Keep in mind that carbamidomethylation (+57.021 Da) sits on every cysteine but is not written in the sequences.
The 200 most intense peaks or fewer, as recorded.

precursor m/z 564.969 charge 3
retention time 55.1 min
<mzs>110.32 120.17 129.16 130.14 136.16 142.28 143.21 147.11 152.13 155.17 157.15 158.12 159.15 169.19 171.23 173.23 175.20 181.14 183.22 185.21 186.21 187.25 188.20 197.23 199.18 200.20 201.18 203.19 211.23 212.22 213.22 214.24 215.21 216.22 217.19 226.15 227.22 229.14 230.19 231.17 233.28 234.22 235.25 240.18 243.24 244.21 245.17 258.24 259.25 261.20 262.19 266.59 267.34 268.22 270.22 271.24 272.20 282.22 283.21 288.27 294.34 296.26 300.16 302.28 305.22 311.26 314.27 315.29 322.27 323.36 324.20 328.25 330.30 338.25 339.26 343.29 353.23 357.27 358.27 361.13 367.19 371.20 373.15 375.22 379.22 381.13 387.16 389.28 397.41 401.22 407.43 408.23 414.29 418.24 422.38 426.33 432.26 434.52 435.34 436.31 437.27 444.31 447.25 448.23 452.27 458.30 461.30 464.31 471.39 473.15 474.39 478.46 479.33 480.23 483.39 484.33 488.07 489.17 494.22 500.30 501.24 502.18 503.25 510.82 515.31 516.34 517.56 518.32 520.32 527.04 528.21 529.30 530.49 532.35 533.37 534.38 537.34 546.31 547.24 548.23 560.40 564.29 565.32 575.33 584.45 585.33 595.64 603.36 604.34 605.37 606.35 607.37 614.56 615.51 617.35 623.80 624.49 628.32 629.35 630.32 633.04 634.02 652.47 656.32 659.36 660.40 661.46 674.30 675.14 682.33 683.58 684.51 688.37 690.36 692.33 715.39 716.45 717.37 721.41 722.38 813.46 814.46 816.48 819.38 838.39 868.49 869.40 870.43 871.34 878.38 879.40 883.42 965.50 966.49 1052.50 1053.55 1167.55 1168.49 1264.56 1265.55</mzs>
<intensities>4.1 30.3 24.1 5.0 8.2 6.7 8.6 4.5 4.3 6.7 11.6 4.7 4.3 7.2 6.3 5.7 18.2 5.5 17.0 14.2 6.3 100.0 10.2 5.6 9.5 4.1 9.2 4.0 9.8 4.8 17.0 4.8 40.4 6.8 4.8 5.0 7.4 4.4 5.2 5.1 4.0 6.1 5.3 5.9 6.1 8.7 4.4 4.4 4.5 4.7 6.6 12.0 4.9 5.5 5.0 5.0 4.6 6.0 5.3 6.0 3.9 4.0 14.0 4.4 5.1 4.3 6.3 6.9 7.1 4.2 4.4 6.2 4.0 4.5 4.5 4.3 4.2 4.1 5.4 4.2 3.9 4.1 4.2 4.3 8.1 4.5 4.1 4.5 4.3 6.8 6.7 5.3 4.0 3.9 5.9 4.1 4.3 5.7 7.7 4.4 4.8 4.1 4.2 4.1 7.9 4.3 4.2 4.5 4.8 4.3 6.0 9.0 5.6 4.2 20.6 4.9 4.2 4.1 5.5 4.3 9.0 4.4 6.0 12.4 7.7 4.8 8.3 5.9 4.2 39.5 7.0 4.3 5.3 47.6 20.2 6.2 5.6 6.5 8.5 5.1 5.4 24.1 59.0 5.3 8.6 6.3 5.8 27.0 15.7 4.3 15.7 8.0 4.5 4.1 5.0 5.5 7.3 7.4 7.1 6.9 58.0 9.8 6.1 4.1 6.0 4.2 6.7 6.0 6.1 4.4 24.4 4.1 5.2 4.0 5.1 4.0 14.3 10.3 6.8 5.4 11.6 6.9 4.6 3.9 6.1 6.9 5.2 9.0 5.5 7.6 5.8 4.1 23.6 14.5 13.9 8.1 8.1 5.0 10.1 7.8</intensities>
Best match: TLITPDSPFDKW(kyn)LR - 90%
Calculated mass: 1691.8883 Da | Intensity explained: 30% | Cleavages seen: 11 of 13 | Protein: Cytochrome c peroxidase Ccp (ccp, P37197) | Protein's organism: Escherichia coli | Observed mass: 1691.885 Da
Peak assignments: y1 (175.20), y2 (288.27), y4 (606.35), y5 (721.41), y6 (868.49), y7 (965.50), y7(2+) (483.39), y8 (1052.50), y8(2+) (527.04), y9 (1167.55), y9(2+) (584.45), y10 (1264.56), y10(2+) (633.04), y11(2+) (683.58), b2 (215.21), b3 (328.25), y1-18 (157.15), a2 (187.25), a3 (300.16), F immonium (120.17), y4 iso1 (607.37), y7 iso1 (966.49), y8 iso1 (1053.55), y9 iso1 (1168.49), y10 iso1 (1265.55)

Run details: Sample source (organism): Escherichia coli. Sample conditions: material: cell pellet; medium: Mueller-Hinton II broth; time: overnight culture. Peptides were produced with trypsin as the protease. Instrument and fragmentation method: Orbitrap Fusion Lumos, HCD. Fragment tolerance: 0.5 m/z.